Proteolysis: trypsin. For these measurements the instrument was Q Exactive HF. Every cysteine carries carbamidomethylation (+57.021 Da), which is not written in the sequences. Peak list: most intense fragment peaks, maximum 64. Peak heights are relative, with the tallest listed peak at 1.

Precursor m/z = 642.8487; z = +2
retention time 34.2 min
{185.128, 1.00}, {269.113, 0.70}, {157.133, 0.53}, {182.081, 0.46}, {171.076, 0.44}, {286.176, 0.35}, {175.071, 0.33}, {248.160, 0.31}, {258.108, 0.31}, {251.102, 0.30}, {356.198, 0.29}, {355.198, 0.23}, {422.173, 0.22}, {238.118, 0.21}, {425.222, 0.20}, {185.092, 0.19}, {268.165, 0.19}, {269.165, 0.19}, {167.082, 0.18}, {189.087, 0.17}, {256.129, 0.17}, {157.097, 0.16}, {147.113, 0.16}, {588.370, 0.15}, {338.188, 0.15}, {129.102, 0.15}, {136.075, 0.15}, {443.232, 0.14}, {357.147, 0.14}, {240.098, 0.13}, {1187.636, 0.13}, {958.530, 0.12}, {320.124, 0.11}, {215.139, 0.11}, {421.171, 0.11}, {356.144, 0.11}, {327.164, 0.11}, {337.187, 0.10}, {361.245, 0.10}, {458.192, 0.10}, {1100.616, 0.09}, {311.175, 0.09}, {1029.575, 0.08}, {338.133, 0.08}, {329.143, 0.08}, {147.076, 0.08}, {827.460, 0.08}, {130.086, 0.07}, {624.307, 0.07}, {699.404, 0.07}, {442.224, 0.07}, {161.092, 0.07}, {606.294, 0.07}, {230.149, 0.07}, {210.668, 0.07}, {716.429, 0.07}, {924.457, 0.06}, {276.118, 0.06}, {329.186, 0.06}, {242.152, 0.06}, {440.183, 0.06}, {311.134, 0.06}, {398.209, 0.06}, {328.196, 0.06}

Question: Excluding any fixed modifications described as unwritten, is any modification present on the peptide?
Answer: The answer is no.

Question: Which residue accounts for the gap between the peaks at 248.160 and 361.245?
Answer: Spacing 113.085 -> leucine or isoleucine (L/I), residue mass 113.084.

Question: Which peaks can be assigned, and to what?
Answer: 147.11 = y1, 248.16 = y2, 361.25 = y3, 588.37 = y6, 716.43 = y7, 958.53 = y9, 1029.58 = y10, 1100.62 = y11, 1187.64 = y12, 185.09 = b2, 256.13 = b3, 327.16 = b4, 924.46 = b10, 129.10 = y1-H2O, 130.09 = y1-NH3, 230.15 = y2-H2O, 286.18 = y6-NH3^2+, 699.40 = y7-NH3, 827.46 = y8-NH3, 167.08 = b2-H2O, 238.12 = b3-H2O, 157.10 = a2

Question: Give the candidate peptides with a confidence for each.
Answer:
1. PSAANQQGGIITK - 99%

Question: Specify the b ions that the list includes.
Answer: b2, b3, b4 and b10.

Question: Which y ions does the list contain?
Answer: y1, y2, y3, y6, y7, y9, y10, y11 and y12.

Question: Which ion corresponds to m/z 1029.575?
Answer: At m/z 1029.575 the ion is y10, which denotes the last 10 residues (ANQQGGIITK), charge 1+.